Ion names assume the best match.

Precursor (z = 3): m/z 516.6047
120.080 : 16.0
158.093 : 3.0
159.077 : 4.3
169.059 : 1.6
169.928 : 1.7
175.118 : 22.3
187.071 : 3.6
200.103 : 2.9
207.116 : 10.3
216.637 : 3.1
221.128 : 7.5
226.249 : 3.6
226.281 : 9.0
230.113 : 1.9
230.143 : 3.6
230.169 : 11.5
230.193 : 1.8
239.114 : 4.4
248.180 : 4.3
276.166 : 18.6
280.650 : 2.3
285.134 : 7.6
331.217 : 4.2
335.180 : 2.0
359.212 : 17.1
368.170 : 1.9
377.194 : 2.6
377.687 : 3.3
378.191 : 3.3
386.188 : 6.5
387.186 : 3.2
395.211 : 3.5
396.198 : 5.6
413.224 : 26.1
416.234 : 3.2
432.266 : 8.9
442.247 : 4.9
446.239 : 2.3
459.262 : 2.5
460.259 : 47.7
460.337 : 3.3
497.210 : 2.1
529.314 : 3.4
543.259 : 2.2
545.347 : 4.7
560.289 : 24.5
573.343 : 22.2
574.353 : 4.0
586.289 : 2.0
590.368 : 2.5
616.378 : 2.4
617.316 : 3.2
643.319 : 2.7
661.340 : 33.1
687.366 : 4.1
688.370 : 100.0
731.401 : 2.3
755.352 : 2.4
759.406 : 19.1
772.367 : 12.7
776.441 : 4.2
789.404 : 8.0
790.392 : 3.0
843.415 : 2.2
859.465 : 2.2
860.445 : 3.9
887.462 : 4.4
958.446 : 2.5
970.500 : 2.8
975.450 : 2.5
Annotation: immonium F (120.080), y1-NH3 (158.093), int. DA-CO (159.077), y1 (175.118), int. DA (187.071), int. AQ (200.103), y3^2 (207.116), int. QT (230.113), tag ion (230.169), int. HT (239.114), y2 (276.166), y4^2 (280.650), int. FH (285.134), a1 (331.217), b1 (359.212), y3-H2O (395.211), y3-NH3 (396.198), y3 (413.224), a2 (432.266), b2-H2O (442.247), b2 (460.259), a3 (545.347), y4 (560.289), b3 (573.343), y10-H2O^2 (586.289), y5 (661.340), b4 (688.370), b5 (759.406), y6-NH3 (772.367), y6 (789.404), y7-NH3 (843.415), a6 (859.465), b6 (887.462), b7-H2O (970.500)
Interpretation: (+229.16)-ETLDAQTFHTR, confident
Modifications: a TMT 6/10/11-plex tag on the N-terminus; Calculated mass: 1546.7943 Da; Error: -1.3 ppm; Matched intensity: 80%; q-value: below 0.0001; From protein: Hepatocyte growth factor receptor (MET, P08581); Protein's organism: Homo sapiens; Neutral mass: 1546.792 Da; Order not shown by the fragments: none

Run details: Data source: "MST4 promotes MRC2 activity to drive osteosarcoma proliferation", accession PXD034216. The sample originates from Homo sapiens. Sample conditions: strain: SaOS-2; material: osteosarcoma cells; tmt mix: MST4 overexpression and empty vector control, three replicates each. Digestion was done with trypsin. Instrument: Orbitrap Fusion (fragmentation by HCD).